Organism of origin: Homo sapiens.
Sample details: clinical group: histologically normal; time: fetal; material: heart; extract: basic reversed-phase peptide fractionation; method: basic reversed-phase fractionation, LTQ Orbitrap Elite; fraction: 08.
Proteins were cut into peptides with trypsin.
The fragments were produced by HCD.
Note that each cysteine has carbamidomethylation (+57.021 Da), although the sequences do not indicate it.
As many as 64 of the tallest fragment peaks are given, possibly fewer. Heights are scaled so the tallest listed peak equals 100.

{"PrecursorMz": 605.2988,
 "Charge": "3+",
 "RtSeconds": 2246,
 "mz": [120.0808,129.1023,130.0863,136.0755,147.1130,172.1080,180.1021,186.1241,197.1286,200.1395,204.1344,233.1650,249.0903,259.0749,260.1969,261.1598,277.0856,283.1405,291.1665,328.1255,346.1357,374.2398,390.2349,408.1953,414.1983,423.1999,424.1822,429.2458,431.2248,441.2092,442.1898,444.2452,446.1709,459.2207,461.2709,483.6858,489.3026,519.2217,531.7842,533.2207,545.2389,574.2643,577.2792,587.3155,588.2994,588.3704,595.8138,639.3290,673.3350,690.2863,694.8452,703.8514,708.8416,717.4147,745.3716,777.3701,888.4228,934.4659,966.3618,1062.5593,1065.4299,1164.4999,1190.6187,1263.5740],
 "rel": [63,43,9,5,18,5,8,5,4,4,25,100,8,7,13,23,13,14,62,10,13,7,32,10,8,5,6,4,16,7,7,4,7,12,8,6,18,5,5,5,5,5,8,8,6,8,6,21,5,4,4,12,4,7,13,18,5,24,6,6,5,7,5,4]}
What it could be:
  FIM[+15.9949]ESGAKGCEVVVSGK, 0.99
Calculated mass: 1812.8750 Da
Error: -0.2 ppm
Explained intensity: 72%
Protein: Small ribosomal subunit protein uS3 (RPS3, P23396)
Taxon: Homo sapiens
Measured neutral mass: 1812.875 Da
What each peak is: 120.0808 (imm F), 129.1023 (y1-H2O), 130.0863 (y1-NH3), 147.1130 (y1), 186.1241 (y2-H2O), 200.1395 (int. AK), 204.1344 (y2), 233.1650 (a2), 249.0903 (int. M[+15.9949]E-CO), 259.0749 (int. M[+15.9949]E-H2O), 261.1598 (b2), 277.0856 (int. M[+15.9949]E), 291.1665 (y3), 390.2349 (y4), 408.1953 (b3), 446.1709 (int. GCEV), 459.2207 (y9-NH3++), 489.3026 (y5), 519.2217 (b4-H2O), 531.7842 (y10++), 588.3704 (y6), 595.8138 (y12++), 639.3290 (y13++), 694.8452 (y14-H2O++), 703.8514 (y14++), 717.4147 (y7), 745.3716 (y15-CH4SO++), 777.3701 (y15++), 934.4659 (y9), 1062.5593 (y10), 1190.6187 (y12)